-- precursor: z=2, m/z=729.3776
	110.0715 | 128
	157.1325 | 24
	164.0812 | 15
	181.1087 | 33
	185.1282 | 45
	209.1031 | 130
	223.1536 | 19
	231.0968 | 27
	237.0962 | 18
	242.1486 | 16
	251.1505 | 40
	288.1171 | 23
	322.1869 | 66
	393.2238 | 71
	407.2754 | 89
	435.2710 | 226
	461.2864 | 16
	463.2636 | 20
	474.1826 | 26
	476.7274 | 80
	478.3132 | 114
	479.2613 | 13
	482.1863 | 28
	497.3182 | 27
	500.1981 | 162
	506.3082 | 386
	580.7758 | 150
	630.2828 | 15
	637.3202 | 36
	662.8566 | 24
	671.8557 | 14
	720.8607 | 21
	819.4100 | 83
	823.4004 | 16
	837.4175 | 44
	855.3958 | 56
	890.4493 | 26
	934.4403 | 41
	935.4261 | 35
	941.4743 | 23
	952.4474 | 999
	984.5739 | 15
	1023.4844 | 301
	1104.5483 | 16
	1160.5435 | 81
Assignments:
  110.0715 imm. H
  157.1325 a2
  181.1087 HA-CO internal
  185.1282 b2
  209.1031 HA internal
  223.1536 IH-CO internal
  251.1505 IH internal
  322.1869 IHA internal
  407.2754 a4
  435.2710 b4
  474.1826 y4
  476.7274 y8 2+
  478.3132 a5
  506.3082 b5
  580.7758 y10 2+
  630.2828 y5
  637.3202 y11 2+
  662.8566 b12 2+
  720.8607 parent-NH3 2+
  855.3958 y7
  934.4403 y8-H2O
  935.4261 y8-NH3
  952.4474 y8
  984.5739 b9
  1023.4844 y9
  1160.5435 y10
Suggested sequence: ALIHAPPQRPQDD (99%)
Modified residues: none; Elemental formula: C63H100N20O20; Monoisotopic mass: 1456.7423 Da; Matched intensity: 83%; Backbone bonds with an ion: 8 of 12; Source protein: SAGA-associated factor 29 (SGF29, Q96ES7); Protein positions: 247-259; Neutral mass: 1456.741 Da

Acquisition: The biological material was derived from Homo sapiens. How were the ions fragmented? By HCD.